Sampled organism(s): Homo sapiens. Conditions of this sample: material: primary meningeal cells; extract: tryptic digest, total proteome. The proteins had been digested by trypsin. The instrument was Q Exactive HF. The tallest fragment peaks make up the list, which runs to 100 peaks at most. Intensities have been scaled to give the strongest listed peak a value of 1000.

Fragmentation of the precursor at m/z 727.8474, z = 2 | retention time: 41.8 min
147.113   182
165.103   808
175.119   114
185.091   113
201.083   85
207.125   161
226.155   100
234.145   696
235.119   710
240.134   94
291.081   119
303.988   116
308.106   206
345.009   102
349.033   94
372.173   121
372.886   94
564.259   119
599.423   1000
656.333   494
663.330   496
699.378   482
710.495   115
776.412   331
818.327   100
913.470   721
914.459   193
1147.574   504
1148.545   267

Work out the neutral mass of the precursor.
Computed: 1453.680 Da. Method: (m/z − 1.00728) × 2.

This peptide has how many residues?
Residues: 12.

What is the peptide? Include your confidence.
FC[Carbamidomethyl]PHHLVNSESK, 99%

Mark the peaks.
y1 at 147.11, y2 at 234.15, b2 at 308.11, y5 at 564.26, y6 at 663.33, y7 at 776.41, y8 at 913.47, y10 at 1147.57

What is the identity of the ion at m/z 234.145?
The peak at m/z 234.145 belongs to y2, i.e. the last 2 residues (SK), charge 1+.

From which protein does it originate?
DDB1- and CUL4-associated factor 8 (DCAF8, Q5TAQ9), residues 376 to 387.

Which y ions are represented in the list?
y1, y2, y5, y6, y7, y8 and y10.